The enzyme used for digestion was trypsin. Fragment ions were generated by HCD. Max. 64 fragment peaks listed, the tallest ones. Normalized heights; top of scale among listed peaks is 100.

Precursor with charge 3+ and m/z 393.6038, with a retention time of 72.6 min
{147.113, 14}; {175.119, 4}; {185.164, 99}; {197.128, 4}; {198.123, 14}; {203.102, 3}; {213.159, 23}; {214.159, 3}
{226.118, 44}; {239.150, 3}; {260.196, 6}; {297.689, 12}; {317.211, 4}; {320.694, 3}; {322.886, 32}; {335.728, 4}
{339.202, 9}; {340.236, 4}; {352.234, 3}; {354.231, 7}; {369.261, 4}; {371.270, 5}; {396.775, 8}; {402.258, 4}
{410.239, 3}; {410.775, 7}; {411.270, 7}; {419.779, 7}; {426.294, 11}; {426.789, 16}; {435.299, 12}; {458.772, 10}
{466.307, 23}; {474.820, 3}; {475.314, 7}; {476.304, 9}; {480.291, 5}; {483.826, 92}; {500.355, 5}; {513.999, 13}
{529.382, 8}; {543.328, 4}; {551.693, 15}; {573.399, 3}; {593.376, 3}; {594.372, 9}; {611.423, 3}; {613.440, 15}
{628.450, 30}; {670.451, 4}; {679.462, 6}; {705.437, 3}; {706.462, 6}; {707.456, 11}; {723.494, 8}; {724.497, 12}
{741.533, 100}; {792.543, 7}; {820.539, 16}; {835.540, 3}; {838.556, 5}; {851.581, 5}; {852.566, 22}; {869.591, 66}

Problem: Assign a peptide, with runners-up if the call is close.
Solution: LVPQLVRILK
Estimated probability: 99%

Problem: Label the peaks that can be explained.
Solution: y1 (147.11) | y2 (260.20) | y4 (529.38) | y5 (628.45) | y6 (741.53) | y6++ (371.27) | y7 (869.59) | y7++ (435.30) | y8++ (483.83) | y8+++ (322.89) | b2 (213.16) | y5-NH3 (611.42) | y7-NH3 (852.57) | y7-NH3++ (426.79) | y8-NH3++ (475.31) | a2 (185.16) | int. VP (197.13) | int. PQ-CO (198.12) | int. PQ (226.12) | int. PQL (339.20) | int. LVR (369.26) | int. PQLVR (594.37) | int. PQLVRI (707.46)